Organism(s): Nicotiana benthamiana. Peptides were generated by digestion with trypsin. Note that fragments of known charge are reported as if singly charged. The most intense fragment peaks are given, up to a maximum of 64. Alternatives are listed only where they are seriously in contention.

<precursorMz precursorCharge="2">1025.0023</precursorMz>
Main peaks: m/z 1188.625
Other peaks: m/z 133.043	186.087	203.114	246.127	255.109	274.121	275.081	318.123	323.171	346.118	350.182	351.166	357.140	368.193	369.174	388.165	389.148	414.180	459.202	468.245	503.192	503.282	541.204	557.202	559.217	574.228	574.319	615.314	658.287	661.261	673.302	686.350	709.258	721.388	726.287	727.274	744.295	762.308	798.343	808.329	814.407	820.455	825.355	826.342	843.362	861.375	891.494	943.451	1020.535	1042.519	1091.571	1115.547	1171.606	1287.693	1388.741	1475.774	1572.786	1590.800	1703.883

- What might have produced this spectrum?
  ANC(+57.02)IDSTVPAEAVFAQEVK, near certain

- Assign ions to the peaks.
  133.043 Imm-C(cam), 186.087 b2, 246.127 internal-C(+57.02)I-28, 274.121 internal-C(+57.02)I, 275.081 internal-NC(+57.02), 318.123 a3, 346.118 b3, 369.174 internal-PAEA, 388.165 internal-NC(+57.02)I, 389.148 internal-C(+57.02)ID, 459.202 b4, 468.245 internal-PAEAV, 503.192 internal-NC(+57.02)ID, 503.282 y4, 557.202 b5-17, 574.228 b5, 574.319 y5, 615.314 internal-PAEAVF, 661.261 b6, 721.388 y6, 744.295 b7-18, 762.308 b7, 820.455 y7, 843.362 b8-18, 861.375 b8, 891.494 y8, 1020.535 y9, 1091.571 y10, 1171.606 y11-17, 1188.625 y11, 1287.693 y12, 1388.741 y13, 1475.774 y14, 1572.786 y15-18, 1590.800 y15, 1703.883 y16

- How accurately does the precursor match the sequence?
  The calculated value is m/z 1025.0015, and the resulting error is +0.8 ppm.

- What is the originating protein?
  Mediator of RNA polymerase II transcription subunit 36a-like (LOC104225275, A0A1U7W5N2, Nicotiana sylvestris), residues 257 to 275 (other genes whose proteins hold it: 2).

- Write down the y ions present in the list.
  y4, y5, y6, y7, y8, y9, y10, y11, y12, y13, y14, y15 and y16.